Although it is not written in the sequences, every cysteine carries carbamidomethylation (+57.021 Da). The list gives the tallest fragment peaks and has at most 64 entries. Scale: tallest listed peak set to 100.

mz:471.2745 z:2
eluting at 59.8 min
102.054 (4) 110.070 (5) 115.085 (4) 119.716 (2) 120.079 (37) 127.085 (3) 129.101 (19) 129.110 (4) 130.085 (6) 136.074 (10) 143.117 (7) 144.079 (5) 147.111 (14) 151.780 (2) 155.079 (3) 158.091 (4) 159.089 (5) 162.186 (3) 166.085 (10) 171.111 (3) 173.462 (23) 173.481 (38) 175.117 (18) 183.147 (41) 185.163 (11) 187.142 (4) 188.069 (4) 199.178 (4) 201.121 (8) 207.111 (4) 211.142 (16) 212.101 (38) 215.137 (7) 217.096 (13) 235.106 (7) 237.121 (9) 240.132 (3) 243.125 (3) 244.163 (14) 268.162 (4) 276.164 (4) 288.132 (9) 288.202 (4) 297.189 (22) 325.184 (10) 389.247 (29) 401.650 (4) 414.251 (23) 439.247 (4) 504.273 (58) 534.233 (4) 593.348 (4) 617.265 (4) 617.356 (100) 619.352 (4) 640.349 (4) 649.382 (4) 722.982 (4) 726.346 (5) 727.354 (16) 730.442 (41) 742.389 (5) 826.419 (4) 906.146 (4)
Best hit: GGPLIDLTR
Certainty: 99%
Lower-ranked matches: none found
Mods: none
Chemical formula: C41H72N12O13
Theoretical neutral mass: 940.5342 Da
Cleavages seen: 7 of 8
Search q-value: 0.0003
Precursor neutral mass: 940.534 Da
Stretches of unproven order: none
Annotated peaks:
  127.085 internal GP-CO
  155.079 internal GP
  158.091 y_1-NH3
  175.117 y_1
  183.147 internal PL-CO
  187.142 internal LT-CO
  211.142 internal PL
  212.101 b_3
  215.137 internal LT
  268.162 internal GPL
  276.164 y_2
  297.189 a_4
  325.184 b_4
  389.247 y_3
  414.251 y_7²⁺
  504.273 y_4
  617.356 y_5
  730.442 y_6

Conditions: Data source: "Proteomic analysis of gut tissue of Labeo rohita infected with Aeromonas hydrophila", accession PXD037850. The sample analysed here came from Labeo rohita. Sample conditions: material: intestine tissue; treatment: vehicle (PBS injection); time: 48 hours post infection. Cleaved with trypsin. Spectra were recorded on Orbitrap Fusion using HCD fragmentation.